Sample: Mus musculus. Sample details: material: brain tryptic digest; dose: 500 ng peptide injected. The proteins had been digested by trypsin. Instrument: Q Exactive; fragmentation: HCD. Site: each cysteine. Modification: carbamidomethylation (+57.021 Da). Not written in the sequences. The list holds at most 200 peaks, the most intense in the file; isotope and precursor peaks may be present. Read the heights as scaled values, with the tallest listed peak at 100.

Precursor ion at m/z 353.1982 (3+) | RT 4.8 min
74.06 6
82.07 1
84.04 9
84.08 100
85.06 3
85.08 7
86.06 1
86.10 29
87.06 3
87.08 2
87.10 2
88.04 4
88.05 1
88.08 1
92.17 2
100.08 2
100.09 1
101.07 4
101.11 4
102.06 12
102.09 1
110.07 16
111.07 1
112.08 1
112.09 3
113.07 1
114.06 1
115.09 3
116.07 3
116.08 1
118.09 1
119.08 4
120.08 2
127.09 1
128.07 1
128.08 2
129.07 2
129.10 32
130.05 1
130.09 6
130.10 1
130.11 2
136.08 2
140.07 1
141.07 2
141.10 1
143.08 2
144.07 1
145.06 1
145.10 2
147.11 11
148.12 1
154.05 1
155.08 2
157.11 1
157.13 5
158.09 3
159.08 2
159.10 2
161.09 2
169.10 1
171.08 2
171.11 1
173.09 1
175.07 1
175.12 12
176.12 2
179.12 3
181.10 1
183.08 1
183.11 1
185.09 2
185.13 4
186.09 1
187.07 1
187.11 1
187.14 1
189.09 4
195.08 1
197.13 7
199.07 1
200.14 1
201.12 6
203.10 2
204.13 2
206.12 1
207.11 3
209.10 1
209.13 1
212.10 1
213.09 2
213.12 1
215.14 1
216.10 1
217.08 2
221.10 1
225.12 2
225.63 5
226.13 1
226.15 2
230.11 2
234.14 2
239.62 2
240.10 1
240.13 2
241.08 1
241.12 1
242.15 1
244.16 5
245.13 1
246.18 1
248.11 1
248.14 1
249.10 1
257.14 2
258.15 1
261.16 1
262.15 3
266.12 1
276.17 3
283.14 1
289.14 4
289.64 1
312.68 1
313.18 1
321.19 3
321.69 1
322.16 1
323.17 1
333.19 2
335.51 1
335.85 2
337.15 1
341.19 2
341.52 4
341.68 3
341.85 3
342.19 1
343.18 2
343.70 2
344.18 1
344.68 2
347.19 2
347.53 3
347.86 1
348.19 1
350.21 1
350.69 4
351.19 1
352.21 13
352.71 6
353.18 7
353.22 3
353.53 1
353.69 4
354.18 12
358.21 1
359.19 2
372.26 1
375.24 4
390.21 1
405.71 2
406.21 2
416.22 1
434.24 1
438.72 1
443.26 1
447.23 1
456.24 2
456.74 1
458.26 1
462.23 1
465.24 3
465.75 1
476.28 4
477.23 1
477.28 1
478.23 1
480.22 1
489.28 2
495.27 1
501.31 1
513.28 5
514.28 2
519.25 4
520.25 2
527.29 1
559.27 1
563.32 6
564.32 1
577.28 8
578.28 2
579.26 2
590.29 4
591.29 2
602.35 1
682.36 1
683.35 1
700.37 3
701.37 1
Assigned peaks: K-NH3 immonium 84.08 | L/I immonium 86.10 | H immonium 110.07 | y1 175.12 | Q-NH3 immonium 84.04 | K-NH3 immonium iso1 85.08 | T immonium 74.06 | y5 563.32 | Q immonium 101.07 | y3 375.24 | a1 101.11 | y4 476.28 | y6^2 350.69 | y1-NH3 158.09 | y2 262.15 | R-NH3 immonium 112.09 | p-NH3^3 347.53 | y6-H2O^2 341.68 | y8^2 465.24 | y6 700.37 | y3-H2O^2 179.12 | L/I immonium iso1 87.10 | y8-H2O^2 456.24 | y7-NH3^2 406.21 | y7-H2O^2 405.71 | p-H2O^3 347.19 | y1 iso1 176.12 | b4-NH3^2 239.62 | y6-H2O^2 iso1 342.19 | y6^2 iso1 351.19 | b7-NH3^2 390.21 | y8^2 iso1 465.75 | y2-NH3 245.13 | y8-H2O^2 iso1 456.74 | b4^2 248.14 | p-NH3^3 iso1 347.86 | y5 iso1 564.32 | p-NH3^3 iso2 348.19 | b2-NH3 213.12 | y6 iso1 701.37 | b5-NH3^2 283.14 | y4 iso1 477.28 | y1-H2O 157.11 | b4 495.27 | b6 683.35 | y6-H2O 682.36 | b3 358.21 | H immonium iso1 111.07
First choice: KTQHSTLSR, 99%
Mods: none | Mass error: +4.9 ppm | Bond coverage: 7 of 8
Probable second peptide in the scan: IAGEASR [z=2] - b2 185.13 | b3 242.15 | y3 333.19 | y5 519.25 | y6 590.29